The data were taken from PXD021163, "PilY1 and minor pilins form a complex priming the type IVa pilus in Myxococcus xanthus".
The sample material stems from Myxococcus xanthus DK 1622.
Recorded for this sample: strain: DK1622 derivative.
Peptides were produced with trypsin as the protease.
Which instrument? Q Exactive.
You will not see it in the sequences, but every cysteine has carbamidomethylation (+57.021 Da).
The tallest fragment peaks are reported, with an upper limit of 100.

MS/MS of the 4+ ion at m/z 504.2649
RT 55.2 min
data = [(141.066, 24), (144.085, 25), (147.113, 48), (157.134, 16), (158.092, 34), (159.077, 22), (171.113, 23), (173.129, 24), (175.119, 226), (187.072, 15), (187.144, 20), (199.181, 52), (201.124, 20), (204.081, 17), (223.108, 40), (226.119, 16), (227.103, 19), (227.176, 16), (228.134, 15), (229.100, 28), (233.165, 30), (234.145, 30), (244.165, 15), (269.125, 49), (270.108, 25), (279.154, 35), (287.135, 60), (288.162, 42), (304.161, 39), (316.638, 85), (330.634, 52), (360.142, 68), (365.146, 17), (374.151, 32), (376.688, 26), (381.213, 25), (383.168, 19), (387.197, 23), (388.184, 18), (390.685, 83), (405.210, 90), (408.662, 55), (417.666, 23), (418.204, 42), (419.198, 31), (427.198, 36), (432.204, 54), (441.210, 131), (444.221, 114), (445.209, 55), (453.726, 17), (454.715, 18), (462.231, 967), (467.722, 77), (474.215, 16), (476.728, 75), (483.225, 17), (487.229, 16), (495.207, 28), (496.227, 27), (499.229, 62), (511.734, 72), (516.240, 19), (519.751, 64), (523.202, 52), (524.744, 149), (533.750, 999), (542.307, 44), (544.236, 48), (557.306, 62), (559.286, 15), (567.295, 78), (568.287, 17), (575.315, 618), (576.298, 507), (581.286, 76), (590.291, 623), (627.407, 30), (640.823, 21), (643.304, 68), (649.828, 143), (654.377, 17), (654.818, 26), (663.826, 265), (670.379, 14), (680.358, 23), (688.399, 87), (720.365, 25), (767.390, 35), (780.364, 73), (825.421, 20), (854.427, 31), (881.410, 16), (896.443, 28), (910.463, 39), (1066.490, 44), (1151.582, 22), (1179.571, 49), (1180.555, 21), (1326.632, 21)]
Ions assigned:
  141.066 internal GT-H2O
  158.092 y1-NH3
  159.077 internal GT
  171.113 internal GL
  175.119 y1
  199.181 internal II-CO
  223.108 y4-NH3^2
  227.176 internal II
  228.134 internal GGL
  269.125 b2-NH3
  279.154 y5-H2O^2
  287.135 y2-NH3
  288.162 y5^2
  304.161 y2
  387.197 a3
  388.184 y3-NH3
  390.685 b6^2
  405.210 y3
  432.204 b7-H2O^2
  441.210 b7^2
  444.221 y4-H2O
  445.209 y4-NH3
  462.231 y4
  467.722 b8-H2O^2
  476.728 b8^2
  516.240 a4
  524.744 b10-H2O^2
  533.750 b10^2
  544.236 b4
  557.306 y5-H2O
  575.315 y5
  581.286 b11-H2O^2
  590.291 b11^2
  643.304 b5
  654.818 b12-H2O^2
  663.826 b12^2
  688.399 y6
  720.365 b13^2
  780.364 b6
  881.410 b7
  1066.490 b10
  1151.582 a11
  1179.571 b11
  1326.632 b12
Top candidate: EREEVHTAGGLFIIGTER (99%)
Chemical formula: C87H140N26O29 | Explained intensity: 71% | Backbone bonds with an ion: 13 of 17 | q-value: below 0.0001 | Observed mass: 2013.030 Da | Residues whose order the peaks leave open: E1-E4